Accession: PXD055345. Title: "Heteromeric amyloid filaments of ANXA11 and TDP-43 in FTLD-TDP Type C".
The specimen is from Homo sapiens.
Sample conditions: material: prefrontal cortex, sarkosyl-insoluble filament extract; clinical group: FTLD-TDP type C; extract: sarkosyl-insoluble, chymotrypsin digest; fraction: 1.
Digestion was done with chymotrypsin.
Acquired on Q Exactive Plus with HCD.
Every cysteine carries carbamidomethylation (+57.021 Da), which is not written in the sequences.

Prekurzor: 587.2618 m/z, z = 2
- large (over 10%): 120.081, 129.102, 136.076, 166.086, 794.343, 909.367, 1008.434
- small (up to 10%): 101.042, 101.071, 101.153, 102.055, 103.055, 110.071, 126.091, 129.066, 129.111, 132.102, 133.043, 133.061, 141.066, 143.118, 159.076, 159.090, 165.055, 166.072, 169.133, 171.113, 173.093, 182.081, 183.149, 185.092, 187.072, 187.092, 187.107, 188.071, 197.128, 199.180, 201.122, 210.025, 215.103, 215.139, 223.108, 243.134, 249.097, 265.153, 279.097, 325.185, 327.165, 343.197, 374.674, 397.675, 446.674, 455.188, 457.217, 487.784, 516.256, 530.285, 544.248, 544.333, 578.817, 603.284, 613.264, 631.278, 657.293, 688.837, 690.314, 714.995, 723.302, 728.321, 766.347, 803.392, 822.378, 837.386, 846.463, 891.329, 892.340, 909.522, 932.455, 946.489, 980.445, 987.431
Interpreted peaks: y1 166.086, y2 265.153, b2 187.072, b4 457.217, b5 544.248, b6 631.278, b7 794.343, b7++ 397.675, b8 909.367, b8++ 455.188, b9 1008.434, b6-H2O 613.264, b8-NH3 892.340, b8-NH3++ 446.674, a2 159.076, a6 603.284, a7 766.347, a9 980.445, internal DV-CO 187.107, internal DV 215.103, internal YD 279.097, F immonium 120.081, Y immonium 136.076
First choice: DANRSSYDVF 99%
Modified residues: none
Elemental formula: C50H72N14O19
Error: -0.7 ppm
Protein's organism: Homo sapiens